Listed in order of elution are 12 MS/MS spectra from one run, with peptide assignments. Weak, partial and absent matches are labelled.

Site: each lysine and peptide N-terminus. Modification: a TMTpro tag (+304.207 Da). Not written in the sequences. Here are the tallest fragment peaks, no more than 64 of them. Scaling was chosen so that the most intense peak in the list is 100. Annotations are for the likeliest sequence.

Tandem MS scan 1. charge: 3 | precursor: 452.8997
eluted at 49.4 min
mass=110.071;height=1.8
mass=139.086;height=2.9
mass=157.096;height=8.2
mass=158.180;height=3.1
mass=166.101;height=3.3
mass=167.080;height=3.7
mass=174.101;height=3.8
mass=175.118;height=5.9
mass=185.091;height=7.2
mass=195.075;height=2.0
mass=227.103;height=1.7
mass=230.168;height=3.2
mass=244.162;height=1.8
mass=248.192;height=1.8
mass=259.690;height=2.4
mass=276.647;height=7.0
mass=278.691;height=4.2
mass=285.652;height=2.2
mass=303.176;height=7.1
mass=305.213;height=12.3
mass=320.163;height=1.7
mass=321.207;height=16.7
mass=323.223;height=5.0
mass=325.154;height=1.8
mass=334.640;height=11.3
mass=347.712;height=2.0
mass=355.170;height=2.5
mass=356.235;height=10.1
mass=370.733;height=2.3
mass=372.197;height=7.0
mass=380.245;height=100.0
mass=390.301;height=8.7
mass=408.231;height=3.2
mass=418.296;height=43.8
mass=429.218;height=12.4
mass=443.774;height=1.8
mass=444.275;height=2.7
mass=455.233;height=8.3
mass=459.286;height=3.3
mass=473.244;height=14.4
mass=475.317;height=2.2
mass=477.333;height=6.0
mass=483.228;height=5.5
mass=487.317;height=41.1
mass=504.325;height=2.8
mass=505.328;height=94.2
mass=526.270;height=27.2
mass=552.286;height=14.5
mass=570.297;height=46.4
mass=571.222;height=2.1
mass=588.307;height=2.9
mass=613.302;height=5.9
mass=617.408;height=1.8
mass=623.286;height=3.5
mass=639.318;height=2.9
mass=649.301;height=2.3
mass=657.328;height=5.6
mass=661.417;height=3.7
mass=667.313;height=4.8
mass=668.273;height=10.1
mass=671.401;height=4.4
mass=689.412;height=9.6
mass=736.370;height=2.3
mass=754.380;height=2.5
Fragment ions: 505.33 b2 | 570.30 y5-H3PO4 | 418.30 b1 | 487.32 b2-H2O | 473.24 y4-H3PO4 | 305.21 whole tag | 334.64 y5 2+ | 668.27 y5 | 689.41 b4 | 390.30 a1 | 157.10 int(SP-CO) | 185.09 int(SP) | 303.18 y2 | 372.20 y3-H3PO4 | 477.33 a2 | 175.12 y1 | 657.33 y6-H3PO4 | 671.40 b4-H2O | 661.42 a4 | 167.08 int(SP-H2O) | 754.38 y7-H3PO4 | 285.65 y5-H3PO4 2+ | 571.22 y4
What it could be:
  LSPSPTS(+79.97)QR, high
  LSPSPT(+79.97)SQR, very low
Too few site-determining ions to place the modification firmly.
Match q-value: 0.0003; Observed mass: 1355.677 Da

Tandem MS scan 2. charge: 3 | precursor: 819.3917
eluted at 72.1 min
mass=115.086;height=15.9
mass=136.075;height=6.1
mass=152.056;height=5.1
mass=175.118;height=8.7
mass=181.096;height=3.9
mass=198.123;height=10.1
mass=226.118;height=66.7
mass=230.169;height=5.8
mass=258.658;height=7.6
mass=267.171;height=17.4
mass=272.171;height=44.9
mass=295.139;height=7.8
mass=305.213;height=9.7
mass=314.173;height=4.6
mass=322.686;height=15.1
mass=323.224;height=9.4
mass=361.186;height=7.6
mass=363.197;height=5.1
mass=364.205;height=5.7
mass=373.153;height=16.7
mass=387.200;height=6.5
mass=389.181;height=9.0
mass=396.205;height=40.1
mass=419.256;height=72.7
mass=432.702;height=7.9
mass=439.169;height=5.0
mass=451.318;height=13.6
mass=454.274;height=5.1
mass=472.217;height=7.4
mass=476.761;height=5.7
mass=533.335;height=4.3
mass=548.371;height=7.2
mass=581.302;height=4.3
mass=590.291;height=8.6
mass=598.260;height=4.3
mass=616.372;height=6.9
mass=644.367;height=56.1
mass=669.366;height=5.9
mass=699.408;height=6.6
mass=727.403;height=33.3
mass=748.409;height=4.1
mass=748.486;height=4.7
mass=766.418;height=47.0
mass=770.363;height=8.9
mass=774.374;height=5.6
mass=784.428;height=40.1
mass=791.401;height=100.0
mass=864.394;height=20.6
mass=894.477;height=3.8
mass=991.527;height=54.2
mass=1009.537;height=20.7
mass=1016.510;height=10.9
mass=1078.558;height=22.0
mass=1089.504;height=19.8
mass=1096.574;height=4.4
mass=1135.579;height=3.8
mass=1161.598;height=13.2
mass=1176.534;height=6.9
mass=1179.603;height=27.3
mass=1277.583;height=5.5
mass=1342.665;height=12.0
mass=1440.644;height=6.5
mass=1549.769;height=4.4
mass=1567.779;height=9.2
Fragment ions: no assignments
What it could be: unknown
Observed mass: 2455.153 Da

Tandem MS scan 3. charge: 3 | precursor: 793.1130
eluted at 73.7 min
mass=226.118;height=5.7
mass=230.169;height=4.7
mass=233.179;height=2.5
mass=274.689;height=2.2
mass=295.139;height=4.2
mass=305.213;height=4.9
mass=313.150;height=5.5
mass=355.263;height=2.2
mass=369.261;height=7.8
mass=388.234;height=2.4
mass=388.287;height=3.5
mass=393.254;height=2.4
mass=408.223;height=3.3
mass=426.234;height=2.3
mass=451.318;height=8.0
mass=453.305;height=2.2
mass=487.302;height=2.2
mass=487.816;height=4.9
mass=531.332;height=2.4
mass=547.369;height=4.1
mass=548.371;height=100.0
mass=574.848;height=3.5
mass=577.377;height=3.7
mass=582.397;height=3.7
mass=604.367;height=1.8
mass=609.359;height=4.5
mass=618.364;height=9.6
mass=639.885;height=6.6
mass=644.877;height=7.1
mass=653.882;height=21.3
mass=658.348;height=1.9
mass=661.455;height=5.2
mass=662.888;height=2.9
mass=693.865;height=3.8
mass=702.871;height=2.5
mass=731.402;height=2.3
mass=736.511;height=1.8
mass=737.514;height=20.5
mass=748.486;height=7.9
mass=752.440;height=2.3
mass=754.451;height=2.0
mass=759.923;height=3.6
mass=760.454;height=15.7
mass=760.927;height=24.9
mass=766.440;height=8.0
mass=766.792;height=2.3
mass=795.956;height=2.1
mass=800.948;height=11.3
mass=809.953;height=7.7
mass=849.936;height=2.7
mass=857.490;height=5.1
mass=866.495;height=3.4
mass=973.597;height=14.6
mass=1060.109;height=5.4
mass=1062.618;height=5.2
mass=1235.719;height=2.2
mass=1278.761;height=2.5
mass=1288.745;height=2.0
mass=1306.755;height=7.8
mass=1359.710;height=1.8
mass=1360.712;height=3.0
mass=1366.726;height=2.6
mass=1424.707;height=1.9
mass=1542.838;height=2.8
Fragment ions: 548.37 y2 | 653.88 b8-H3PO4 2+ | 737.51 b1 | 760.45 precursor-H3PO4 3+ | 973.60 y6 | 618.36 b7-H3PO4 2+ | 451.32 y1 | 766.44 b10-H3PO4 2+ | 748.49 y4 | 369.26 b1 2+ | 1306.76 b8-H3PO4 | 809.95 b11-H3PO4 2+ | 226.12 int(PQ) | 313.15 int(PQS) | 661.46 y3 | 487.82 b4-H3PO4 2+ | 305.21 whole tag | 295.14 int(PQS-H2O) | 693.87 b8-H2O 2+ | 574.85 b6-H3PO4 2+ | 866.50 b12-H3PO4 2+ | 1542.84 y13-H3PO4 | 849.94 b11-H2O 2+ | 702.87 b8 2+ | 531.33 b5-H3PO4 2+ | 426.23 int(PQSI) | 487.30 y6 2+ | 274.69 y2 2+ | 453.31 b3 2+ | 1235.72 b7-H3PO4 | 658.35 b7-H2O 2+
What it could be:
  KPAS(+79.97)SSSAPQSIPK, high
  KPASS(+79.97)SSAPQSIPK, very low
Too few site-determining ions to place the modification firmly.
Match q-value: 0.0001; Observed mass: 2376.317 Da

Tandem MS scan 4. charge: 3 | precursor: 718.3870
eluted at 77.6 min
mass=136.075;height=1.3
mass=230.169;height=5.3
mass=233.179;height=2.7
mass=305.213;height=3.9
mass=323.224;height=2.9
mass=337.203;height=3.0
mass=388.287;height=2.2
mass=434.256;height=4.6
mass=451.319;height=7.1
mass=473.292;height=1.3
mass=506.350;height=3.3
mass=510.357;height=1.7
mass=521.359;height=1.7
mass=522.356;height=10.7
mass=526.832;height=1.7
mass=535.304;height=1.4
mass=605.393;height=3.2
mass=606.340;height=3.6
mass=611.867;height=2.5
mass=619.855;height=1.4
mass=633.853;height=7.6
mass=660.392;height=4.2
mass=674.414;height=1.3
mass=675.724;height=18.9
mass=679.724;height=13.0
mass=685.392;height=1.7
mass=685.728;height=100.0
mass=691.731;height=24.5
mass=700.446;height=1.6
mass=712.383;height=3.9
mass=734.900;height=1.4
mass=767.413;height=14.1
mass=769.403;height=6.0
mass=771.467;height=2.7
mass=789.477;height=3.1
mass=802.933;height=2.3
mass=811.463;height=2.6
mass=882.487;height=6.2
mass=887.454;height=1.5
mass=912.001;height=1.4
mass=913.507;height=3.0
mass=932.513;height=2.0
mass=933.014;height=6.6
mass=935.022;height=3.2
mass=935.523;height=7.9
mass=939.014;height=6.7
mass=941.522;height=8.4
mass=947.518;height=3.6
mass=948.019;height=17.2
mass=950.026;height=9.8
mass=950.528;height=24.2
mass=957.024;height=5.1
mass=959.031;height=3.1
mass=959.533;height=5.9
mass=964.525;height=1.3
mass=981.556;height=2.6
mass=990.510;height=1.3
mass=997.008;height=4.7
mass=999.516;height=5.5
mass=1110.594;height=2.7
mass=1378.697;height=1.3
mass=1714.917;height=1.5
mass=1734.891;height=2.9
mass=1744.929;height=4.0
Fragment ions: 685.73 precursor-H3PO4 3+ | 767.41 b11-H3PO4 2+ | 522.36 y2 | 633.85 b8 2+ | 451.32 y1 | 882.49 b5 | 769.40 b4 | 434.26 b1 | 305.21 whole tag | 712.38 precursor-H2O 3+ | 606.34 b3 | 605.39 y3-H3PO4 | 789.48 y5-H3PO4 | 1110.59 b7 | 811.46 y12-H3PO4 2+ | 981.56 b6 | 802.93 b12-H3PO4 2+ | 887.45 y5 | 535.30 b2 | 136.08 imm(Y) | 473.29 y6-H3PO4 2+
What it could be:
  ETAYIVERPST(+79.97)AK, moderate
  ETAYIVERPS(+79.97)TAK, very low
Too few site-determining ions to place the modification firmly.
Observed mass: 2152.139 Da

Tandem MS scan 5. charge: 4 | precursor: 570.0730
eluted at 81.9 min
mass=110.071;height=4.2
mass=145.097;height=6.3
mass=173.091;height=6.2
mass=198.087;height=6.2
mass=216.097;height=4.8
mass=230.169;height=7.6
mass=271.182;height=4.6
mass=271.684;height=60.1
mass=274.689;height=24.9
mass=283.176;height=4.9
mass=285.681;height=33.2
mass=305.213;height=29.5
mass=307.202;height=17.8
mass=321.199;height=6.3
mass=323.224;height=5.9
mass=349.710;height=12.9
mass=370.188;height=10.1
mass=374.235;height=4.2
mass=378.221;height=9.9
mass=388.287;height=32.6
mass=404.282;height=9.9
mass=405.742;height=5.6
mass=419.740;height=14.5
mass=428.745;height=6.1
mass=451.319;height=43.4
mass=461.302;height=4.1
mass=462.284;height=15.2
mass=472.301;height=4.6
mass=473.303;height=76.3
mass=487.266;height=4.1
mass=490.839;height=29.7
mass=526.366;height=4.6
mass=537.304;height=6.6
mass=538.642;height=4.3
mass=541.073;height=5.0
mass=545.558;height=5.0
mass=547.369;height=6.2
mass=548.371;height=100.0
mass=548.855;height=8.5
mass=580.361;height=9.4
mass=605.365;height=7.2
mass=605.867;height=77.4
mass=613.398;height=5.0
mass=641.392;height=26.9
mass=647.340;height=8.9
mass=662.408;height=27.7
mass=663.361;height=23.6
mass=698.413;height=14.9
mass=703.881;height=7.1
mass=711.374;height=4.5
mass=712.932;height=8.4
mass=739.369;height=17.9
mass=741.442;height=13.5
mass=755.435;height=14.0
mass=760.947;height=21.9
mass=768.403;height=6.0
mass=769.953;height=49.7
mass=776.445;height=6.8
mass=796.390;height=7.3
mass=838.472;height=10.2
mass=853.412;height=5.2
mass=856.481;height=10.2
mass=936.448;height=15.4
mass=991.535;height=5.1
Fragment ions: 548.37 y2 | 605.87 y5 2+ | 473.30 b2-H3PO4 | 769.95 y9 2+ | 451.32 y1 | 490.84 y3 2+ | 305.21 whole tag | 662.41 y6 2+ | 641.39 b4-H3PO4 | 274.69 y2 2+ | 663.36 int(DDK) | 760.95 y9-H2O 2+ | 739.37 b4 | 936.45 b7-H2O | 698.41 b5-H3PO4 | 755.44 b6-H3PO4 | 741.44 y8 2+ | 856.48 b7-H3PO4 | 404.28 b1 | 712.93 y7 2+ | 796.39 b5 | 776.45 int(LDDK) | 198.09 int(GGT-H2O) | 853.41 b6 | 216.10 int(GGT) | 711.37 a4
What it could be:
  VS(+79.97)PAGGTLDDKPK, high
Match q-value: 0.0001; Observed mass: 2276.263 Da

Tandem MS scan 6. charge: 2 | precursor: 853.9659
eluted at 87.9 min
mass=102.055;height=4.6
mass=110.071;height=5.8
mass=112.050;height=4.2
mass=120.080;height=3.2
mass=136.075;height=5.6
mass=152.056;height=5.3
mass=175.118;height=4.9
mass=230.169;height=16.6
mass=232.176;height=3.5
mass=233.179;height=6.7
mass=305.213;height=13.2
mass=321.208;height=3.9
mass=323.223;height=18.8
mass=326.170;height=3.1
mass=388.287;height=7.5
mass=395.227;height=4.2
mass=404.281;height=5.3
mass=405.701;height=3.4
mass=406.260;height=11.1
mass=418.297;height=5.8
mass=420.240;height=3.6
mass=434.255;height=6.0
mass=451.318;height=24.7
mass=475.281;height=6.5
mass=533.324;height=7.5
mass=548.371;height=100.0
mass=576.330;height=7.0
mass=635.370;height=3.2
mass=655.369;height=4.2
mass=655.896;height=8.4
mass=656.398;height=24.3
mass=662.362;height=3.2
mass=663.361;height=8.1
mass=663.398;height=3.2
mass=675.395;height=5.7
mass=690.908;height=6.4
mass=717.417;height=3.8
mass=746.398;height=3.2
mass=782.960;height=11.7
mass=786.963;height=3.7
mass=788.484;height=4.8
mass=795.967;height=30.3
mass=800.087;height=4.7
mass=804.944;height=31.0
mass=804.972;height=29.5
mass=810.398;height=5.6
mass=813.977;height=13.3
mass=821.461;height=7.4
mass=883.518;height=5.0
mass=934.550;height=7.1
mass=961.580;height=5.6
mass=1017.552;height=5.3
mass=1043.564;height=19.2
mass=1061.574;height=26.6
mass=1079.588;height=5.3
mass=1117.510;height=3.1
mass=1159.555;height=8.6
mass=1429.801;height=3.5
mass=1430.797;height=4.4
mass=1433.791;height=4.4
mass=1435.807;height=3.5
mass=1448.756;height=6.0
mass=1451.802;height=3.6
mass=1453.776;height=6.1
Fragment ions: 548.37 y2 | 804.97 precursor-H3PO4 2+ | 1061.57 b8-H3PO4 | 451.32 y1 | 305.21 whole tag | 406.26 b1 | 1159.56 b8 | 821.46 y5 | 934.55 y6 | 576.33 b3-H3PO4 | 475.28 b2-H3PO4 | 675.40 b4-H3PO4 | 788.48 b5-H3PO4 | 663.40 y3
What it could be:
  TS(+79.97)TVLGTDPK, moderate
  TST(+79.97)VLGTDPK, very low
Too few site-determining ions to place the modification firmly.
Observed mass: 1705.917 Da

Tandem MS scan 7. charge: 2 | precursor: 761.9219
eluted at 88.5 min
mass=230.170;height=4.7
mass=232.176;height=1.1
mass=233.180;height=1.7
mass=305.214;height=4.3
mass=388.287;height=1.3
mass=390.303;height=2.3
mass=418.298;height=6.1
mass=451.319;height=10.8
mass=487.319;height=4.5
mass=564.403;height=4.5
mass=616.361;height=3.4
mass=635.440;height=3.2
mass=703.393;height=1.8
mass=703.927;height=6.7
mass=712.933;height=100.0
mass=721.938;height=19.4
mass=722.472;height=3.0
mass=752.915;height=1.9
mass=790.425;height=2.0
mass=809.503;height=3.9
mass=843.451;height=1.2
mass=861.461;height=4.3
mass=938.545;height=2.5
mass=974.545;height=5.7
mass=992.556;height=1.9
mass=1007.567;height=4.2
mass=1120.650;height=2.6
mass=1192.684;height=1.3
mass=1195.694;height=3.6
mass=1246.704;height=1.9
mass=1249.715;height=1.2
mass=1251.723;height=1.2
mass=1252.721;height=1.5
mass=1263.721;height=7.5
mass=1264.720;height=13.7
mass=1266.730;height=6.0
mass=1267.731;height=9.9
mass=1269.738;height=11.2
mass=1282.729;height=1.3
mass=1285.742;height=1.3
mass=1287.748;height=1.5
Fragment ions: 712.93 precursor-H3PO4 2+ | 451.32 y1 | 418.30 b1 | 974.55 b7-H3PO4 | 564.40 y2 | 487.32 b2-H3PO4 | 861.46 b6-H3PO4 | 305.21 whole tag | 1007.57 y7-H3PO4 | 809.50 y5 | 616.36 b3-H3PO4 | 635.44 y3 | 722.47 y4 | 938.55 y6 | 390.30 a1 | 790.43 b5-H3PO4 | 752.92 precursor-H2O 2+ | 703.39 b4-H3PO4
What it could be:
  LS(+79.97)ESSALK, very high
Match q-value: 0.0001; Observed mass: 1521.829 Da

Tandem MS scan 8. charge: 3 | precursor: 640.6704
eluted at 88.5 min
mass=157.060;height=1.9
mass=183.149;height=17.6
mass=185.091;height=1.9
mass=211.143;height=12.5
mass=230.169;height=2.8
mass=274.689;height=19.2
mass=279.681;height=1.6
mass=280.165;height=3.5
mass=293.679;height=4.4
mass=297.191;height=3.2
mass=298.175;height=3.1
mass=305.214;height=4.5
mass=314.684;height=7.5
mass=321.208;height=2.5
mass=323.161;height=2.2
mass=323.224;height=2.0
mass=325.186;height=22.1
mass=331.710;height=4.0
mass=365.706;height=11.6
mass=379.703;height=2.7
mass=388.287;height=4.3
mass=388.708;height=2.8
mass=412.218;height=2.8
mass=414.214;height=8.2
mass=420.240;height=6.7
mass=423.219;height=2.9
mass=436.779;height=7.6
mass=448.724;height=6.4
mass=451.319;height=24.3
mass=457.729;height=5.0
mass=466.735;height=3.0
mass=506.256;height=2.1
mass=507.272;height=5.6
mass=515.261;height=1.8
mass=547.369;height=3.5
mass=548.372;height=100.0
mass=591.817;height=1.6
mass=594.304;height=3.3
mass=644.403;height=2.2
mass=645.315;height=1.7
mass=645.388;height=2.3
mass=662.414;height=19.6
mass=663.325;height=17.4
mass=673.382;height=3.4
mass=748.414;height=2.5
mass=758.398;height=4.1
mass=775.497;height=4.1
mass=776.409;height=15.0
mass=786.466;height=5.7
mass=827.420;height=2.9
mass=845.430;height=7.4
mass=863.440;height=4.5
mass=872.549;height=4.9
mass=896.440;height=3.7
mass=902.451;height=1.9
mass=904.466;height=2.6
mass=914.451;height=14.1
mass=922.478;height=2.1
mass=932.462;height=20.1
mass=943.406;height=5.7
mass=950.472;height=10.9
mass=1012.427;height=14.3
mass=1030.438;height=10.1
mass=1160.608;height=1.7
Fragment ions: 548.37 y2 | 451.32 y1 | 325.19 int(PLN) | 662.41 y3 | 274.69 y2 2+ | 183.15 int(PL-CO) | 663.33 b4-H3PO4 | 776.41 b5-H3PO4 | 211.14 int(PL) | 950.47 b7-H3PO4 | 1030.44 b7-H2O | 436.78 y5 2+ | 420.24 b1 | 943.41 b6-H2O | 507.27 b2 | 872.55 y5 | 863.44 b6-H3PO4 | 305.21 whole tag | 775.50 y4 | 331.71 y3 2+ | 280.17 int(SPL-H2O) | 594.30 b3 | 298.18 int(SPL) | 412.22 int(SPLN) | 645.39 y3-NH3 | 644.40 y3-H2O | 185.09 int(SP) | 1160.61 b9-H3PO4
What it could be:
  DSSS(+79.97)LSSPLNPK, high
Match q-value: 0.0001; Observed mass: 1918.989 Da

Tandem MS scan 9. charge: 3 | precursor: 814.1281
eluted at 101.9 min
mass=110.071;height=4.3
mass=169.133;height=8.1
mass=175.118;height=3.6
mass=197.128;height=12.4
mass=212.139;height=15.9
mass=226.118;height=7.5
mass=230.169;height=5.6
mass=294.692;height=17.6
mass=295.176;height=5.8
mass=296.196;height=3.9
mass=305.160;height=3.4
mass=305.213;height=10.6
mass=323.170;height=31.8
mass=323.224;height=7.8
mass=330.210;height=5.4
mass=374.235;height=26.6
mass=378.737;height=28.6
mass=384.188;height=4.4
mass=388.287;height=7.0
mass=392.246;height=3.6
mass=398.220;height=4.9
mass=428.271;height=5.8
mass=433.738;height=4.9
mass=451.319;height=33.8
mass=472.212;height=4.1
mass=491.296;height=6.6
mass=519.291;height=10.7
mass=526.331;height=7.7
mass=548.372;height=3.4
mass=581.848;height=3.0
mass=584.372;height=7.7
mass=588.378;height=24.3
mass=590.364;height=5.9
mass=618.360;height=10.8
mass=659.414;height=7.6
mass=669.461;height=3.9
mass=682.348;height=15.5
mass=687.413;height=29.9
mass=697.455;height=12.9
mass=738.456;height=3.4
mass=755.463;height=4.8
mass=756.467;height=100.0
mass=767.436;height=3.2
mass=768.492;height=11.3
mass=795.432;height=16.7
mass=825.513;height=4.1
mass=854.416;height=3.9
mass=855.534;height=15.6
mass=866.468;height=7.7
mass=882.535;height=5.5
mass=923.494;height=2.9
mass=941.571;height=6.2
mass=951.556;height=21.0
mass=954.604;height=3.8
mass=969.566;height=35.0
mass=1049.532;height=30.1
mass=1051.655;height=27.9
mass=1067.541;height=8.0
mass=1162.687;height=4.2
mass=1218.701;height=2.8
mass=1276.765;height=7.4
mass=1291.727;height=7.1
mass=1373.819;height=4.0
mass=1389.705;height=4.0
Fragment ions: 756.47 y4 | 969.57 b8-H3PO4 | 451.32 y1 | 323.17 int(PPQ) | 1049.53 b8-H2O | 687.41 y10 2+ | 378.74 y4 2+ | 1051.66 y7 | 588.38 y2 | 294.69 y2 2+ | 795.43 b4 | 855.53 y5 | 682.35 b3 | 697.46 b4-H3PO4 | 197.13 int(PV) | 768.49 b5-H3PO4 | 618.36 int(PPQPVV) | 519.29 int(PPQPV) | 305.21 whole tag | 169.13 int(PV-CO) | 1067.54 b8 | 526.33 y7 2+ | 866.47 b5 | 584.37 b3-H3PO4 | 659.41 y3 | 226.12 int(PQ) | 1276.77 y9 | 1291.73 b11-H3PO4 | 590.36 y8 2+ | 428.27 y5 2+ | 882.54 b7-H3PO4 | 330.21 y3 2+ | 110.07 imm(H) | 1162.69 y8-NH3 | 472.21 b1 | 825.51 b6-H3PO4 | 1373.82 y10 | 1389.71 b11 | 296.20 int(PVV) | 954.60 y6 | 738.46 y4-H2O | 767.44 a4 | 581.85 y8-NH3 2+ | 923.49 b6
What it could be:
  S(+79.97)PLLAGGSPPQPVVPAHK, very high
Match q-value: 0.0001; Observed mass: 2439.362 Da

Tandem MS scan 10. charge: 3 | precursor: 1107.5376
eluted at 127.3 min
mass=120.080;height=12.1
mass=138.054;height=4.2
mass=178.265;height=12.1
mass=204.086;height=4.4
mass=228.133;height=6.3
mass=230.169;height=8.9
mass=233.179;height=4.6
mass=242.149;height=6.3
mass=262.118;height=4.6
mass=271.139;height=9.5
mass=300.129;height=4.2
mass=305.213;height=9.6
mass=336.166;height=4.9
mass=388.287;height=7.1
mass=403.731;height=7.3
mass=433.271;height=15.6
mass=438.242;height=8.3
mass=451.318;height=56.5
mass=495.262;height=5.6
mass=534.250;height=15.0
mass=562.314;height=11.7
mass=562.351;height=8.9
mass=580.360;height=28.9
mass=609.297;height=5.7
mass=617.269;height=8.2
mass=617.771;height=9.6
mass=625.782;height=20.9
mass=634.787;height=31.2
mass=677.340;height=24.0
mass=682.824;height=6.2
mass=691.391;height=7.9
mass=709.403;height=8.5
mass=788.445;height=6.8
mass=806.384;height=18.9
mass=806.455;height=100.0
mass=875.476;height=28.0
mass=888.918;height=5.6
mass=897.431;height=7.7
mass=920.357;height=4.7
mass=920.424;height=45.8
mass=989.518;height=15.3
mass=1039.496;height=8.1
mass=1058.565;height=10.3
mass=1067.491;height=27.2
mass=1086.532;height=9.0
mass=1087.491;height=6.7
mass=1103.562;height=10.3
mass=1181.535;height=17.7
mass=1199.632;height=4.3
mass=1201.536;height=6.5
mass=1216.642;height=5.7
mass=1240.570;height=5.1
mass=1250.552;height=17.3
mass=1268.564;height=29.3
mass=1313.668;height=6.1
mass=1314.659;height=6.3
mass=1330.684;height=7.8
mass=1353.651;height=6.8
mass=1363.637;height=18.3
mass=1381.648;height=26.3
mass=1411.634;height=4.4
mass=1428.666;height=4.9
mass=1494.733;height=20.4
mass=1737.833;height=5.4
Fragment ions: 806.46 y4 | 451.32 y1 | 920.42 b5 | 1268.56 b8 | 580.36 y2 | 875.48 y5-H3PO4 | 1067.49 b6 | 1381.65 b9 | 677.34 b3 | 1494.73 b10 | 806.38 b4 | 1363.64 b9-H2O | 1181.54 b7 | 1250.55 b8-H2O | 433.27 b1 | 989.52 y6-H3PO4 | 120.08 imm(F) | 562.31 b2 | 1103.56 y7-H3PO4 | 305.21 whole tag | 271.14 int(NGV) | 562.35 y2-H2O | 709.40 y3 | 438.24 y5-H3PO4 2+ | 1039.50 a6 | 691.39 y3-H2O | 1330.68 y9-H3PO4 | 403.73 y4 2+ | 1353.65 a9 | 788.45 y4-H2O | 1087.49 y6 | 1201.54 y7 | 228.13 int(NL) | 242.15 int(LQ) | 1216.64 y8-H3PO4 | 495.26 y6-H3PO4 2+ | 1240.57 a8 | 1428.67 y9 | 262.12 int(NF) | 1411.63 y9-NH3 | 300.13 int(QNG)
What it could be:
  QEDENFNSLLQNGVNLNNS(+79.97)PEEK, very high
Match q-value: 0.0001; Observed mass: 3319.591 Da

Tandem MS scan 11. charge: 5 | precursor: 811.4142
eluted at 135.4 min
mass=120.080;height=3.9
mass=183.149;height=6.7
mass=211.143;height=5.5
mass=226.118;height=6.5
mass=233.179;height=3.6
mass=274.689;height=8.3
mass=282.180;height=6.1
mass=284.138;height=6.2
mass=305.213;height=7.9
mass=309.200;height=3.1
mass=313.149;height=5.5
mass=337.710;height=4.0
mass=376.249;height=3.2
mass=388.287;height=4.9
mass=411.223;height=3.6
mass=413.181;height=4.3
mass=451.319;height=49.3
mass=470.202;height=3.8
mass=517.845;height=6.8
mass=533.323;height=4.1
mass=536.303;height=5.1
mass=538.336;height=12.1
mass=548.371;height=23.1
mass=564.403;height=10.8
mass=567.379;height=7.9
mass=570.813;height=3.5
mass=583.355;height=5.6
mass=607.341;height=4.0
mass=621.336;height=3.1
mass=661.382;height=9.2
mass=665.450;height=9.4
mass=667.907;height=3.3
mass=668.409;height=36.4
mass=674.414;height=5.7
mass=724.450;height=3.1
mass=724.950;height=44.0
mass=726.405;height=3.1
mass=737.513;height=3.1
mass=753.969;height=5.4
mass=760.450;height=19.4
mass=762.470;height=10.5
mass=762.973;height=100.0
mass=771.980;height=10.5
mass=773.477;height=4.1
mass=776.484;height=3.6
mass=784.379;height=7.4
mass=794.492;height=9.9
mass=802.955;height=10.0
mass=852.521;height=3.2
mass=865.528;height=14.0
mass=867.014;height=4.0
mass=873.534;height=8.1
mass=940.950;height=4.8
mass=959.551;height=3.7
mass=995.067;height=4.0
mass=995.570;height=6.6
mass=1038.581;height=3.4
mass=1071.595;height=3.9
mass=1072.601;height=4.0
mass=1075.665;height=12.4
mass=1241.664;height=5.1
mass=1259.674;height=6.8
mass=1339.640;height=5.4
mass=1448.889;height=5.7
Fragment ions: 451.32 y1 | 724.95 b8 2+ | 668.41 b7 2+ | 548.37 y2 | 274.69 y2 2+ | 567.38 b5 2+ | 305.21 whole tag | 784.38 y13-H3PO4 2+ | 517.85 b4 2+ | 995.57 b13 2+ isotope | 674.41 y4-H3PO4 | 1448.89 b8 | 313.15 int(SPQ) | 413.18 int(PWE) | 773.48 b9 2+ | 337.71 y4-H3PO4 2+ | 995.07 b13 2+ | 120.08 imm(F) | 470.20 int(PWEG) | 959.55 b12 2+ | 1038.58 b14 2+ | 737.51 b1 | 309.20 y3-H3PO4 2+
What it could be:
  KPSLVSDLPWEGASPQSPSFSGSEDSGS(+79.97)PK, high
Observed mass: 4052.035 Da

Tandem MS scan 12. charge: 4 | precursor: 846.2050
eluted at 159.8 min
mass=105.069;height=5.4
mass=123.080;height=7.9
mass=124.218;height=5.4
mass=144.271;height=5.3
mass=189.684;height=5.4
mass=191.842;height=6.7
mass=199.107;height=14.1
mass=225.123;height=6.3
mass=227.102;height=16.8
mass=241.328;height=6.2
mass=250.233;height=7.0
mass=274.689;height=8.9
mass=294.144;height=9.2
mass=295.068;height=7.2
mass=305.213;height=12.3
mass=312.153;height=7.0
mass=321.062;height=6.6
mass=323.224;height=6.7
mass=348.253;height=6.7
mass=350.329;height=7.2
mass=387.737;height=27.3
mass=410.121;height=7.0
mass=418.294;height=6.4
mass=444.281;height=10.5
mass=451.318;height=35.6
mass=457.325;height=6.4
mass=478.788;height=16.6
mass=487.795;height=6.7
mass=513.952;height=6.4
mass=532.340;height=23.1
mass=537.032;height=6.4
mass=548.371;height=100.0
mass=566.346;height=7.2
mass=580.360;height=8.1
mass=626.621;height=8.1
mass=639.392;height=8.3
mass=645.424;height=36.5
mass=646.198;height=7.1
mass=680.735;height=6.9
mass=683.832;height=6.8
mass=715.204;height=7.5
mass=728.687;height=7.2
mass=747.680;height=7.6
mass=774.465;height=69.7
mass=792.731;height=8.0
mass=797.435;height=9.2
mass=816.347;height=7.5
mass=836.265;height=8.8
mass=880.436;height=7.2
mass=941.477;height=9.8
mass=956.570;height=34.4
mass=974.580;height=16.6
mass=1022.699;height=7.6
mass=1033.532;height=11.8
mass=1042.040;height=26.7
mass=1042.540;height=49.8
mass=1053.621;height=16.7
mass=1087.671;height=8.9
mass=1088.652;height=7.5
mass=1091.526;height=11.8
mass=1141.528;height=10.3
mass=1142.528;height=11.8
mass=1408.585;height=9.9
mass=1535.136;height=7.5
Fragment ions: 548.37 y2 | 774.47 b4 | 1042.54 y17-H3PO4 2+ isotope | 645.42 b3 | 451.32 y1 | 956.57 b6-H2O | 387.74 y4 2+ | 1042.04 y17-H3PO4 2+ | 532.34 b2 | 227.10 int(PE) | 974.58 b6 | 199.11 int(PE-CO) | 305.21 whole tag | 941.48 y14 2+ | 1087.67 b7 | 274.69 y2 2+ | 312.15 int(PDV)
What it could be:
  NLIELSLLPSDTGRPDVFS(+79.97)PAPEPK selected as M+1, moderate
  NLIELSLLPSDT(+79.97)GRPDVFSPAPEPK selected as M+1, very low
  NLIELSLLPS(+79.97)DTGRPDVFSPAPEPK selected as M+1, very low
Too few site-determining ions to place the modification firmly.
Observed mass: 3380.791 Da (M+1 peak)

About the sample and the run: Recorded for this sample: fraction: 1. The enzyme used for digestion was trypsin. Frag. method: HCD.